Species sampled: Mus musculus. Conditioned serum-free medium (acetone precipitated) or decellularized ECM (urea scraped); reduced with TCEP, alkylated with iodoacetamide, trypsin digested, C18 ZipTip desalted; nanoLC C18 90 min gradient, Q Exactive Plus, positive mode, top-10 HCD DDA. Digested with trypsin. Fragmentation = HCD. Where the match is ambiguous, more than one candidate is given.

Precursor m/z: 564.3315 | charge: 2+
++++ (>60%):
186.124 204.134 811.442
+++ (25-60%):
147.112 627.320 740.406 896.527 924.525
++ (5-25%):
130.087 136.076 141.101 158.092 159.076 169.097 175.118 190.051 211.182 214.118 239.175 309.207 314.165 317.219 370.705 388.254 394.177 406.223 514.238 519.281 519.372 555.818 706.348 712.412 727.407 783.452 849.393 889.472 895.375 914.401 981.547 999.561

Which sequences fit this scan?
{"RNNELIAIGK": "almost certain"}

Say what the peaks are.
y(1)-NH3 130.087
y(1) 147.112
y(2)-H2O 186.124
y(2) 204.134
b(5)++ 314.165
y(3) 317.219
b(6)++ 370.705
y(4) 388.254
b(7)++ 406.223
b(4) 514.238
parent-NH3++ 555.818
b(5) 627.320
a(6) 712.412
b(6) 740.406
a(7) 783.452
b(7) 811.442
a(8) 896.527
b(8) 924.525
b(9) 981.547